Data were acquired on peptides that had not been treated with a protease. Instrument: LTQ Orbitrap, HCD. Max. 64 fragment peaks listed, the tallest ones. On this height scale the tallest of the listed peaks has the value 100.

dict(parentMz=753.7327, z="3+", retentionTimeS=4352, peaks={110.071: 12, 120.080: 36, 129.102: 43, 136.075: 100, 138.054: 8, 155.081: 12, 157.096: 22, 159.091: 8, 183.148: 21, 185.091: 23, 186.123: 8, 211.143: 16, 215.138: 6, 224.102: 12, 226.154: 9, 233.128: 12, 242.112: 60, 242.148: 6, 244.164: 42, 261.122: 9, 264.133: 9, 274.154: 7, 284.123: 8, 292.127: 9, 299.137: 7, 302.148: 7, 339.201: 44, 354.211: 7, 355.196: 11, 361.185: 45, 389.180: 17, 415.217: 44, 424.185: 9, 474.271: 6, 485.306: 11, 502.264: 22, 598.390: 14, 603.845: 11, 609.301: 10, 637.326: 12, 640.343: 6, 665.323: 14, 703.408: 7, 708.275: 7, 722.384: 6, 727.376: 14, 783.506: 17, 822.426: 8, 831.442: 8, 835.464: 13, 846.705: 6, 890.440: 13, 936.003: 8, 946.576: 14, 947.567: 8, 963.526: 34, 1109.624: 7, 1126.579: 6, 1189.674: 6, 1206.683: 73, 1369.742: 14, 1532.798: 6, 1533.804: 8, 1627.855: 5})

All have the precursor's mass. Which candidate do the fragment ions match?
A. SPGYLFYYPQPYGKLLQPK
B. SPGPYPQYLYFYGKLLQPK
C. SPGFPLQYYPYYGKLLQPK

C, i.e. SPGFPLQYYPYYGKLLQPK. Ion matches (b and y): 8 for A, 7 for B and 16 for C.

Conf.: high, 99%
Fragment ions: 244.164: y2, 485.306: y4, 598.390: y5, 783.506: y7, 946.576: y8, 1109.624: y9, 1206.683: y10, 603.845: y10(2+), 1369.742: y11, 1532.798: y12, 936.003: y15(2+), 185.091: b2, 242.112: b3, 389.180: b4, 727.376: b7, 890.440: b8, 129.102: y1-H2O, 226.154: y2-H2O, 354.211: y3-H2O, 355.196: y3-NH3, 822.426: y13-NH3(2+), 224.102: b3-H2O, 157.096: a2, 361.185: a4, 155.081: internal-PG, 183.148: internal-PL-CO, 186.123: internal-GK, 211.143: internal-PL, 233.128: internal-YP-CO, 242.148: internal-LQ, 261.122: internal-YP, 264.133: internal-QY-CO, 292.127: internal-QY, 302.148: internal-PGF, 339.201: internal-PLQ, 424.185: internal-YYP, 502.264: internal-PLQY, 609.301: internal-PYYGK, 640.343: internal-PGFPLQ, 665.323: internal-PLQYY, 722.384: internal-PYYGKL, 120.080: F immonium, 136.075: Y immonium, 1533.804: y12 M+1